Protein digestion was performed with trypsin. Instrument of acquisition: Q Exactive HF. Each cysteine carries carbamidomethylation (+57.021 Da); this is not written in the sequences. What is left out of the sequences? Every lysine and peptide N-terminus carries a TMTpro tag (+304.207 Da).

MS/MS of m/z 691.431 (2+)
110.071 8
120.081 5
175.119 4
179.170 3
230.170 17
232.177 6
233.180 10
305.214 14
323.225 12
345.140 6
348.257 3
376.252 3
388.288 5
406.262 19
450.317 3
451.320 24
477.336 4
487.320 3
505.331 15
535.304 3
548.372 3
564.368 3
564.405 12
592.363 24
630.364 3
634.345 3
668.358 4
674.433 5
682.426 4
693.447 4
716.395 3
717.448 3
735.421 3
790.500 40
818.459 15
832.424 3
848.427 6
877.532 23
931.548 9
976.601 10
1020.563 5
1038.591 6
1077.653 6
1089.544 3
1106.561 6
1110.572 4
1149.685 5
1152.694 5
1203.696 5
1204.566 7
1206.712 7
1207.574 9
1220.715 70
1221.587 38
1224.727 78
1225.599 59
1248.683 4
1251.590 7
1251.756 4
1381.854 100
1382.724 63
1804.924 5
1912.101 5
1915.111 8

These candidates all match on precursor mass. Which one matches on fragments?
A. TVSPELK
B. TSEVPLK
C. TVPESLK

TVSPELK, candidate A. Match counts for b and y ions: 11 for A, 6 for B and 8 for C.

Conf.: secure
Fragment matches:
mz,ion
451.320,y1
564.405,y2
693.447,y3
790.500,y4
877.532,y5
976.601,y6
406.262,b1
505.331,b2
592.363,b3
818.459,b5
931.548,b6
487.320,b2-H2O
477.336,a2
564.368,a3
682.426,precursor-H2O(2+)
1381.854,precursor
305.214,tag ion